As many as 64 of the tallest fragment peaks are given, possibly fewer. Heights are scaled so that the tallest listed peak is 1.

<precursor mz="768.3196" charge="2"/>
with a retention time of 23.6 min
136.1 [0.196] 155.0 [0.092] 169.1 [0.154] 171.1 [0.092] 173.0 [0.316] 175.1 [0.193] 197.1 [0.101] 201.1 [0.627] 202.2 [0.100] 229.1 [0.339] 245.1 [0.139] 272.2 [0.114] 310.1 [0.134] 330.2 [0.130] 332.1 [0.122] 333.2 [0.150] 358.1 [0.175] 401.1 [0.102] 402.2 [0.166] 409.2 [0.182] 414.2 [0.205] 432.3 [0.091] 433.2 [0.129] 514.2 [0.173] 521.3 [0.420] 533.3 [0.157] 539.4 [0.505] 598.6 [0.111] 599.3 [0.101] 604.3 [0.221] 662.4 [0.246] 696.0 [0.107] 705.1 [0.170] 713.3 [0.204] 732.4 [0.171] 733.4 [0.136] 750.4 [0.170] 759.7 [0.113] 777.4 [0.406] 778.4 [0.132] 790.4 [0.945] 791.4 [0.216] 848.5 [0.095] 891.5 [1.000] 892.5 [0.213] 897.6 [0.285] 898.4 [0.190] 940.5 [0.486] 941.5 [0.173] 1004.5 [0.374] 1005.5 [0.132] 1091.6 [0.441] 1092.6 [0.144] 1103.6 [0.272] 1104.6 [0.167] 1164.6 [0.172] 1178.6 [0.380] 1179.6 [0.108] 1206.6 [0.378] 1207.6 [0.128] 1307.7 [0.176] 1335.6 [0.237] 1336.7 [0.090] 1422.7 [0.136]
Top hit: AEECYYDETVASR
Conf.: 99%
Mods: none
Monoisotopic mass: 1534.6246 Da
Error: +0.0 ppm
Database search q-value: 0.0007
Protein: Laminin subunit alpha-2 (Lama2, Q60675)
Location: 346-358
Protein's organism: Mus musculus
Neutral mass: 1534.625 Da
Peak assignments: {"136.1": "immonium Y", "173.0": "a2", "175.1": "y1", "201.1": "b2", "245.1": "y2-NH3", "330.2": "b3", "333.2": "y3", "414.2": "y4-H2O", "432.3": "y4", "433.2": "b4", "533.3": "y5", "662.4": "y6", "777.4": "y7", "778.4": "y7 13C", "940.5": "y8", "941.5": "y8 13C", "1103.6": "y9", "1104.6": "y9 13C", "1206.6": "y10", "1207.6": "y10 13C", "1335.6": "y11", "1336.7": "y11 13C"}

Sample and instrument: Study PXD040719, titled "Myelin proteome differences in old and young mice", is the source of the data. Derived from Mus musculus. Experimental condition: strain: C57BL/6J; material: sciatic nerve myelin fraction (pooled nerves); extract: myelin isolated by sucrose gradient ultracentrifugation. For digestion, trypsin was used. For these measurements the instrument was Orbitrap Fusion Lumos and fragmentation was done by HCD. Fragment tolerance: 0.5 m/z.